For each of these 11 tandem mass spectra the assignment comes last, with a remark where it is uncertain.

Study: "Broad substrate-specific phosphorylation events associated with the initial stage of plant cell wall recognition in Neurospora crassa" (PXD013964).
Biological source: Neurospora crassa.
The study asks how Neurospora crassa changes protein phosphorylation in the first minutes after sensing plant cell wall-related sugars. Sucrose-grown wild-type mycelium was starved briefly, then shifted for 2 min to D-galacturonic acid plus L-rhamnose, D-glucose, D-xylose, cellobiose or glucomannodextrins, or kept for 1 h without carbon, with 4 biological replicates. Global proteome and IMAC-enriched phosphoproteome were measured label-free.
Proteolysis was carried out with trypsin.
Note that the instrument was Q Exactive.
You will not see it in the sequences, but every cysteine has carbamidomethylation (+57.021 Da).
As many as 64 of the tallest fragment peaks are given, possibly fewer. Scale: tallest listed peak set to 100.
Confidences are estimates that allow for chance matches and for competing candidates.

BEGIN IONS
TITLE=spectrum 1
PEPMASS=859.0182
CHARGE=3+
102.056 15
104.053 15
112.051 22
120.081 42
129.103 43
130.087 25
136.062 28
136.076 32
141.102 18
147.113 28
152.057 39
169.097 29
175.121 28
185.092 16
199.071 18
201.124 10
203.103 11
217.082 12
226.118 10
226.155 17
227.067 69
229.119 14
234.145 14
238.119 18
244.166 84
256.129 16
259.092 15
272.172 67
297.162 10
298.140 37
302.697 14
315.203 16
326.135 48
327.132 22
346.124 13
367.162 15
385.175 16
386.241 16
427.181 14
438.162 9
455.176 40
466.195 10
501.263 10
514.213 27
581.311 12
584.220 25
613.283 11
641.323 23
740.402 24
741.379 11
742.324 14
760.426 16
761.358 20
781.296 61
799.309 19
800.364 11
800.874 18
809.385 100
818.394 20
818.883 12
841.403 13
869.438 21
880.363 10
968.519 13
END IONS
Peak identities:
- 102.056: imm(E)
- 129.103: y(1)-H2O
- 130.087: y(1)-NH3
- 147.113: y(1)
- 226.155: y(2)-H2O
- 227.067: b(2)-H3PO4
- 238.119: int(PAS-H2O)
- 244.166: y(2)
- 256.129: int(PAS)
- 315.203: y(3)
- 326.135: b(3)-H3PO4
- 346.124: int(SEE)
- 385.175: int(PASE)
- 386.241: y(4)
- 455.176: b(4)-H3PO4
- 501.263: y(5)
- 514.213: int(PASEE)
- 584.220: b(5)-H3PO4
- 613.283: int(PASEEV)
- 641.323: y(7)-H3PO4
- 740.402: y(8)-H3PO4
- 799.309: b(7)-H3PO4
- 869.438: y(9)-H3PO4
Leading candidate: [Acetyl]-S[Phospho]DVEENTVPASEEVEVS[Phospho]ADAAPK
How sure: almost certain
Also possible: none close
Order not shown by the fragments: S1-A18

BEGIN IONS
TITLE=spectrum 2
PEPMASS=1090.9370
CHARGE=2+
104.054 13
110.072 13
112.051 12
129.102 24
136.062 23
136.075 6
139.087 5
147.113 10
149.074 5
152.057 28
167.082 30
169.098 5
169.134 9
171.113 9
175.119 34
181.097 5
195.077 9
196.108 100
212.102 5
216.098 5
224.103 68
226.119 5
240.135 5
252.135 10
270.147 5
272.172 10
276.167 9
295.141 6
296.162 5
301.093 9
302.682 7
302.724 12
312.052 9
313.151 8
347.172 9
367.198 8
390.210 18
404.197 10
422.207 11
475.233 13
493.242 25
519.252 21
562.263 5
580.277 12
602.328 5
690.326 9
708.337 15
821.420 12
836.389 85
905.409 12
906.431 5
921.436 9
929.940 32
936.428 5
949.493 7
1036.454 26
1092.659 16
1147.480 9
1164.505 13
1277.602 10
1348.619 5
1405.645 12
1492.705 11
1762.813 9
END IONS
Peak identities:
- 104.054: imm(M)
- 136.075: imm(Y)
- 175.119: y(1)
- 216.098: int(NT)
- 224.103: b(3)-H3PO4
- 252.135: int(PTA-H2O)
- 270.147: int(PTA)
- 276.167: y(2)
- 296.162: int(PPT)
- 367.198: int(PPTA)
- 390.210: y(3)
- 422.207: b(5)-H3PO4
- 493.242: b(6)-H3PO4
- 519.252: y(4)
- 580.277: b(7)-H3PO4
- 708.337: b(9)-H3PO4
- 821.420: b(10)-H3PO4
- 836.389: y(7)
- 905.409: y(8)-H3PO4
- 929.940: y(18)-H3PO4++
- 1036.454: y(9)-H3PO4
- 1164.505: y(10)-H3PO4
- 1277.602: y(11)-H3PO4
- 1405.645: y(13)-H3PO4
Leading candidate: GS[Phospho]PPTASGALQMS[Phospho]PGYENTR
How sure: highly likely
Also possible: GSPPT[Phospho]ASGALQMS[Phospho]PGYENTR (less likely)
These differ only in where the modification sits.
Order not shown by the fragments: G1-S13, P14-Y16

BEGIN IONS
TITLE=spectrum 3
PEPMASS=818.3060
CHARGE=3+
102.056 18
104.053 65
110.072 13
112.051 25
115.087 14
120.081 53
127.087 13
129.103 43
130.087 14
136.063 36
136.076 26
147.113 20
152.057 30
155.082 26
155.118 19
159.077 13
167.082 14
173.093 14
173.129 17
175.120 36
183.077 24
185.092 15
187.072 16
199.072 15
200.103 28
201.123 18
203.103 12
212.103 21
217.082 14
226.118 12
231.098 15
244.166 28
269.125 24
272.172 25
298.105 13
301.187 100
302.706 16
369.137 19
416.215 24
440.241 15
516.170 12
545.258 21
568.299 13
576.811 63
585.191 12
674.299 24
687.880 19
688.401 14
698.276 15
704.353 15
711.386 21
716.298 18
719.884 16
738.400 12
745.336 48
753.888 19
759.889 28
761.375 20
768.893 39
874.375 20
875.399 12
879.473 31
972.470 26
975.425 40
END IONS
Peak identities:
- 102.056: a(1)
- 104.053: imm(M)
- 129.103: y(1)-H2O
- 130.087: y(1)-NH3
- 147.113: y(1)
- 173.093: a(2)
- 183.077: b(2)-H2O
- 244.166: y(2)
- 298.105: b(3)-H2O
- 301.187: y(3)
- 369.137: b(4)-H2O
- 416.215: y(4)
- 516.170: b(5)-H2O
- 545.258: y(5)
- 674.299: y(6)
- 716.298: b(7)-H3PO4
- 745.336: y(7)
- 874.375: y(8)
- 975.425: y(9)
Leading candidate: EADAM[Oxidation]S[Phospho]IADTDMMTEAEEDGPK
How sure: about even
Also possible: EADAM[Oxidation]SIADT[Phospho]DMMTEAEEDGPK (less likely); EADAMS[Phospho]IADTDMM[Oxidation]TEAEEDGPK (less likely); EADAMS[Phospho]IADTDM[Oxidation]MTEAEEDGPK (less likely)
These differ only in where the modification sits.

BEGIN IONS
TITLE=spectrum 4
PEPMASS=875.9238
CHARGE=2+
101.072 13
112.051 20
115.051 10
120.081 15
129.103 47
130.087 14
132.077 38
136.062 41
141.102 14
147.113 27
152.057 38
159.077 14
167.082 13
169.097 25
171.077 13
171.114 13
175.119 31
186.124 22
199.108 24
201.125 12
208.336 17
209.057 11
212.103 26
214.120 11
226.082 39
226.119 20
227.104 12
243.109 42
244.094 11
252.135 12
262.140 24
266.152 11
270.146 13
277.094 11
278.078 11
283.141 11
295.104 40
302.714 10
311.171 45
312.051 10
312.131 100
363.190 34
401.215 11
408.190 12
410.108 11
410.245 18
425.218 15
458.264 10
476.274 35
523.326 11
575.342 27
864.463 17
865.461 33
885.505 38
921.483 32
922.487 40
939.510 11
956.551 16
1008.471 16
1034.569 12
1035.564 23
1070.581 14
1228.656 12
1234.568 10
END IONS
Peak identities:
- 101.072: imm(Q)
- 129.103: y(1)-H2O
- 130.087: y(1)-NH3
- 147.113: y(1)
- 226.082: b(2)-NH3
- 243.109: b(2)
- 262.140: y(2)
- 283.141: int(NAP)
- 311.171: int(PNV)
- 312.131: b(3)-H3PO4
- 363.190: y(3)
- 410.108: b(3)
- 425.218: b(4)-H3PO4
- 458.264: y(4)-H2O
- 476.274: y(4)
- 523.326: int(PNVVL)
- 575.342: y(5)
- 885.505: y(8)
- 939.510: y(9)-NH3
- 956.551: y(9)
- 1070.581: y(10)
- 1228.656: y(12)
Leading candidate: NQS[Phospho]LSANAPNVVLTDK
How sure: almost certain
Also possible: none close
Order not shown by the fragments: N1-Q2, S5-A6, P9-V11

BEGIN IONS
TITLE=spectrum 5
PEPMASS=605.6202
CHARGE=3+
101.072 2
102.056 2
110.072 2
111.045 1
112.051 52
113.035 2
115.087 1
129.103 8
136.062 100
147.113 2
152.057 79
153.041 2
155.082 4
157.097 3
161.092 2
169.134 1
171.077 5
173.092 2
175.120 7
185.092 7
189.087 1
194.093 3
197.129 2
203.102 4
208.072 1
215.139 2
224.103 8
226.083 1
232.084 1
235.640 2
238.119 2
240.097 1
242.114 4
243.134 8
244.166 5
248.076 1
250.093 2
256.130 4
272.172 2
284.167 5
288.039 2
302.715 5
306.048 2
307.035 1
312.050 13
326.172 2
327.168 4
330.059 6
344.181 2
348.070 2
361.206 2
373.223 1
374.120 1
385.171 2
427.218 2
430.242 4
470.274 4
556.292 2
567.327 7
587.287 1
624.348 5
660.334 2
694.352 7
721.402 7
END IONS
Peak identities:
- 101.072: imm(Q)
- 169.134: a(2)
- 175.120: y(1)
- 197.129: b(2)
- 235.640: y(4)++
- 284.167: y(5)++
- 361.206: y(7)++
- 373.223: y(3)
- 470.274: y(4)
- 567.327: y(5)
- 624.348: y(6)
- 721.402: y(7)
Leading candidate: VPSTQSQNAT[Phospho]PGPPPTR
How sure: more likely than not
Also possible: VPS[Phospho]TQSQNATPGPPPTR (less likely); VPSTQS[Phospho]QNATPGPPPTR (less likely)
These differ only in where the modification sits.

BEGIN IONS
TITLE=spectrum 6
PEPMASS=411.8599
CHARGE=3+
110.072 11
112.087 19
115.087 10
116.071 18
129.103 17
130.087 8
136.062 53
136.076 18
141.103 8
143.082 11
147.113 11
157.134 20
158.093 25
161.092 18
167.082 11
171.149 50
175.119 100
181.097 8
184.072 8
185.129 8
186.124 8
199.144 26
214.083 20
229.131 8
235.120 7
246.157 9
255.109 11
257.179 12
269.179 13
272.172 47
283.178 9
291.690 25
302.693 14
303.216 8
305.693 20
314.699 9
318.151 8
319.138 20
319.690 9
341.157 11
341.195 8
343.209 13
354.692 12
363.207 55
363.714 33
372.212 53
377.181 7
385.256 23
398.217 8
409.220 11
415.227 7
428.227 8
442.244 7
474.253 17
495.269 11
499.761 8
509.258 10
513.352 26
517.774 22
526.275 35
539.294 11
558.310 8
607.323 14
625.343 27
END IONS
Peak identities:
- 112.087: imm(R-NH3)
- 136.076: imm(Y)
- 158.093: y(1)-NH3
- 161.092: a(2)
- 175.119: y(1)
- 229.131: y(2)-NH3
- 246.157: y(2)
- 409.220: y(3)
- 428.227: b(4)-H2O
- 474.253: y(8)-H3PO4++
- 517.774: y(9)-H3PO4++
- 607.323: y(5)
Leading candidate: TSTRT[Phospho]PTYAR
How sure: about even
Also possible: TST[Phospho]RTPTYAR (less likely); TS[Phospho]TRTPTYAR (less likely)
These differ only in where the modification sits.

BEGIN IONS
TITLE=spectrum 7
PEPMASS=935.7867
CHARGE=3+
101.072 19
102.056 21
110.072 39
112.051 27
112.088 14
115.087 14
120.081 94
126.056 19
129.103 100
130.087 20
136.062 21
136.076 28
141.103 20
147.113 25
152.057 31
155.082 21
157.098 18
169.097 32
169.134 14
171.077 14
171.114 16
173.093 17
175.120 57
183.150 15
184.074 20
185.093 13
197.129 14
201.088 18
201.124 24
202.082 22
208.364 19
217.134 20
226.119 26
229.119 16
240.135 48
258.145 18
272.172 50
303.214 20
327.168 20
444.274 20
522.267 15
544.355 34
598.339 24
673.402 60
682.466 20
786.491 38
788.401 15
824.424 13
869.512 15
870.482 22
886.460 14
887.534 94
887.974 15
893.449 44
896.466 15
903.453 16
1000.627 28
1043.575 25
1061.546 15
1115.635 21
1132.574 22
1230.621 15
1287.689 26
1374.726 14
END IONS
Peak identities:
- 101.072: imm(Q)
- 102.056: imm(E)
- 112.088: imm(R-NH3)
- 129.103: a(2)
- 130.087: y(1)-NH3
- 141.103: int(PA-CO)
- 147.113: y(1)
- 157.098: b(2)
- 169.097: int(PA)
- 184.074: int(SN-H2O)
- 185.093: int(SP)
- 201.124: int(DL-CO)
- 202.082: int(SN)
- 229.119: int(DL)
- 240.135: b(3)-H2O
- 258.145: b(3)
- 303.214: y(2)
- 327.168: b(4)-H2O
- 444.274: y(7)++
- 544.355: y(4)
- 598.339: b(6)
- 673.402: y(5)
- 786.491: y(6)
- 788.401: y(14)++
- 824.424: b(8)
- 869.512: y(7)-H2O
- 887.534: y(7)
- 893.449: b(9)-H3PO4
- 1000.627: y(8)
- 1061.546: b(11)-H3PO4
- 1115.635: y(9)
- 1132.574: b(12)-H3PO4
- 1287.689: y(11)
- 1374.726: y(12)
Leading candidate: VGTSPRPES[Phospho]PAASNSGDDLTIEQLRK
How sure: almost certain
Also possible: none close
Order not shown by the fragments: V1-G2, S4-R6, P7-E8, S9-A12, S13-N14, G16-D17, Q23-L24

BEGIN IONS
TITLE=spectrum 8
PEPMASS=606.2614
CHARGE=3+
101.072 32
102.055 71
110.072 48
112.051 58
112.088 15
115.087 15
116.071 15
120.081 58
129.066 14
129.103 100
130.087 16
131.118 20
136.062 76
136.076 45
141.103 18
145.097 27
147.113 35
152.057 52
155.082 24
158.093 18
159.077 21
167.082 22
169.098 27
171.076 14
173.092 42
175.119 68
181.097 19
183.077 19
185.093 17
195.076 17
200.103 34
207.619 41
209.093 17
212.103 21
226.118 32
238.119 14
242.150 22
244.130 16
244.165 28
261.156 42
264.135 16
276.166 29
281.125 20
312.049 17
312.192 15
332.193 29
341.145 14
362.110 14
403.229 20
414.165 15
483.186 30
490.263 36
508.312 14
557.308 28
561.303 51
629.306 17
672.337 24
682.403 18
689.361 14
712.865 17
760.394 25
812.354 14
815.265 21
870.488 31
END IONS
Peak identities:
- 101.072: imm(Q)
- 102.055: imm(E)
- 120.081: imm(F)
- 129.103: y(1)-H2O
- 130.087: y(1)-NH3
- 147.113: y(1)
- 244.130: y(2)-NH3
- 261.156: y(2)
- 332.193: y(3)
- 403.229: y(4)
- 414.165: int(PNSD)
- 490.263: y(5)
- 561.303: y(6)
- 672.337: y(7)-NH3
- 689.361: y(7)
- 760.394: y(8)
- 815.265: b(7)
Leading candidate: FSS[Phospho]PNSDLEAQASAANK
How sure: more likely than not
Also possible: FS[Phospho]SPNSDLEAQASAANK (less likely); FSSPNS[Phospho]DLEAQASAANK (less likely)
These differ only in where the modification sits.

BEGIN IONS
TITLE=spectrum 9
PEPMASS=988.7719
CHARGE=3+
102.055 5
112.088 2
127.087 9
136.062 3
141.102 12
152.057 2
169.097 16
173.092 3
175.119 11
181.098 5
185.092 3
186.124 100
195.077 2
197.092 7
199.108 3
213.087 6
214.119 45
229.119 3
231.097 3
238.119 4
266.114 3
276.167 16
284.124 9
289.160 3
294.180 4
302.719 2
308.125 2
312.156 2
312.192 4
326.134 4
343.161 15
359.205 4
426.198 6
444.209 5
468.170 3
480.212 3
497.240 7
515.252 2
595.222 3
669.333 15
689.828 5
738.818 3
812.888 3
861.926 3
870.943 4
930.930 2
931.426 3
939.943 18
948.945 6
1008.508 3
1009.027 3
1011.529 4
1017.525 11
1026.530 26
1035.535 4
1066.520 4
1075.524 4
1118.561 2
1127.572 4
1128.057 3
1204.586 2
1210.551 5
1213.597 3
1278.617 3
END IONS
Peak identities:
- 102.055: imm(E)
- 112.088: imm(R-NH3)
- 173.092: int(TA)
- 175.119: y(1)
- 181.098: int(PT-H2O)
- 185.092: int(DP-CO)
- 186.124: a(2)
- 197.092: b(2)-NH3
- 199.108: int(PT)
- 213.087: int(DP)
- 214.119: b(2)
- 229.119: int(VE)
- 231.097: int(ET)
- 276.167: y(2)
- 294.180: int(PTI-H2O)
- 312.192: int(PTI)
- 326.134: b(3)-NH3
- 343.161: b(3)
- 359.205: y(3)-H3PO4
- 426.198: b(4)-H2O
- 444.209: b(4)
- 497.240: b(5)-H2O
- 515.252: b(5)
- 1075.524: y(20)-H3PO4++
Leading candidate: NVETASDPTIVQQGSSS[Phospho]PELGRSST[Phospho]TR
How sure: less likely
Also possible: NVETASDPTIVQQGSSS[Phospho]PELGRS[Phospho]STTR (less likely); NVETAS[Phospho]DPTIVQQGSSSPELGRSST[Phospho]TR (less likely); NVETASDPTIVQQGSSSPELGRSS[Phospho]T[Phospho]TR (less likely)
These differ only in where the modification sits.

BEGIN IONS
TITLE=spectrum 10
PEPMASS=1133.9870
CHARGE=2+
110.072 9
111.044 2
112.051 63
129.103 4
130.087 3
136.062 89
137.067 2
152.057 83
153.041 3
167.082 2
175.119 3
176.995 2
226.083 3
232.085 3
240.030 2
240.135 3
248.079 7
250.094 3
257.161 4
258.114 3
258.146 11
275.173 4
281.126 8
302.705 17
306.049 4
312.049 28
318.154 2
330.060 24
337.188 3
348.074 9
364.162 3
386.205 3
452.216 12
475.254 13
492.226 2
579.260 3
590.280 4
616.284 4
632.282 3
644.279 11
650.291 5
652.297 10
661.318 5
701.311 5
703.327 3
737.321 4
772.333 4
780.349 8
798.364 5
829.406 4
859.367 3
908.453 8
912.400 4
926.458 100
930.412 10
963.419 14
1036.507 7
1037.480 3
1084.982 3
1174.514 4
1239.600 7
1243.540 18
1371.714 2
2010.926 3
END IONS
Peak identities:
- 110.072: imm(H)
- 129.103: y(1)-H2O
- 130.087: y(1)-NH3
- 167.082: b(2)-H3PO4
- 240.135: int(PAA)
- 257.161: y(2)-H2O
- 258.146: y(2)-NH3
- 275.173: y(2)
- 281.126: b(3)-H3PO4
- 337.188: int(PPAA)
- 364.162: int(PEH)
- 386.205: y(3)-H2O
- 452.216: int(PPAAD)
- 475.254: y(4)
- 492.226: int(PEHGA)
- 590.280: y(5)
- 632.282: int(PNPEHG)
- 644.279: b(6)-H3PO4
- 661.318: y(6)
- 701.311: b(7)-H3PO4
- 772.333: b(8)-H3PO4
- 829.406: y(8)
- 859.367: b(9)-H3PO4
- 908.453: y(9)-H2O
- 926.458: y(9)
- 930.412: b(10)-H3PO4
- 1239.600: y(12)
- 1243.540: b(13)-H3PO4
Leading candidate: S[Phospho]PNPEHGASAPTDPPAADAEQK
How sure: highly likely
Also possible: none close
Order not shown by the fragments: S1-A10, P11-D13, P15-A16, A19-E20, Q21-K22

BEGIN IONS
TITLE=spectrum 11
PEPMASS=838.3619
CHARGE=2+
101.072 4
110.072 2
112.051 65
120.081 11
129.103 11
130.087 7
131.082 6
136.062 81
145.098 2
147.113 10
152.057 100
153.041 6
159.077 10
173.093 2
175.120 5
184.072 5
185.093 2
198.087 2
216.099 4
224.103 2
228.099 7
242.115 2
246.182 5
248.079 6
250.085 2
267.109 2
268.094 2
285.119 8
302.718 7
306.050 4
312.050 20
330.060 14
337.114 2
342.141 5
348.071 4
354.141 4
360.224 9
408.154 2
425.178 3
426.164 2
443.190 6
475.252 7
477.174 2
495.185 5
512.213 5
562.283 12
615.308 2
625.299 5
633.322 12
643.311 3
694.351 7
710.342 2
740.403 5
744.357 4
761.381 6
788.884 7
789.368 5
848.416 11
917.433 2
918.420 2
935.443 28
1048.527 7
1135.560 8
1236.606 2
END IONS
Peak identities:
- 101.072: imm(Q)
- 129.103: y(1)-H2O
- 130.087: y(1)-NH3
- 131.082: a(2)
- 147.113: y(1)
- 159.077: b(2)
- 228.099: b(3)-H3PO4
- 246.182: y(2)
- 342.141: b(4)-H3PO4
- 360.224: y(3)
- 443.190: b(5)-H3PO4
- 475.252: y(4)
- 562.283: y(5)
- 615.308: y(6)-H2O
- 633.322: y(6)
- 643.311: b(7)-H3PO4
- 710.342: y(14)-H3PO4++
- 744.357: y(7)-NH3
- 761.381: y(7)
- 789.368: precursor-H3PO4++
- 848.416: y(8)
- 917.433: y(9)-H2O
- 918.420: y(9)-NH3
- 935.443: y(9)
- 1048.527: y(10)
- 1135.560: y(11)
- 1236.606: y(12)
Leading candidate: SAS[Phospho]NTSLSSQASDNVK
How sure: highly likely
Also possible: none close
Order not shown by the fragments: S1-A2, S3-N4